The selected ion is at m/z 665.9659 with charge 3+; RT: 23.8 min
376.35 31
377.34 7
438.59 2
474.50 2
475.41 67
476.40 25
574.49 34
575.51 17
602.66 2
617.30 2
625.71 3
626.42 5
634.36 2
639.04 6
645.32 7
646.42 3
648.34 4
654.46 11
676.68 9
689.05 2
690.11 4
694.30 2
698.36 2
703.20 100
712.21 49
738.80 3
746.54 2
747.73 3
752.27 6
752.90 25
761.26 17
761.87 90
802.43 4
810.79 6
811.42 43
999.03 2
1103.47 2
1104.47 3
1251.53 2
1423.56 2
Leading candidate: [Acetyl]-SDQDHSM[Oxidation]DEM[Oxidation]TAVVK[TMT6plex]
Conf.: 0.99
Other possibilities: none found
Theoretical neutral mass: 1994.8764 Da
Precursor mass error: -0.3 ppm
From protein: Transcription factor Sp1 (SP1, P08047)
Organism: Homo sapiens
Ions assigned: y1 = 376.35 | y1 isotope = 377.34 | y2 = 475.41 | y2 isotope = 476.40 | y3 = 574.49 | y3 isotope = 575.51 | b10++ = 625.71 | b11++ = 676.68 | b12-H2O++ or b12-NH3++ = 703.20 | b12++ or b6 = 712.21 | y5 = 746.54 | b13-H2O++ = 752.27 | b13++ = 761.26 | b14++ = 810.79 | b9 = 1103.47

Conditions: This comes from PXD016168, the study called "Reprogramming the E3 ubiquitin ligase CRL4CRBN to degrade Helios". Origin (species): Homo sapiens. Experimental condition: run type: fraction series; strain: Jurkat; material: cells; health: T-cell acute lymphoblastic leukemia cell line; time: 4 hours; tmt channels: vehicle (DMSO) x3, ALV1 1 µM, ALV2 1 µM; fraction: 14. enzyme=trypsin. Setup: Orbitrap Fusion Lumos, CID. MS2 resolution: low (0.5 m/z tolerance).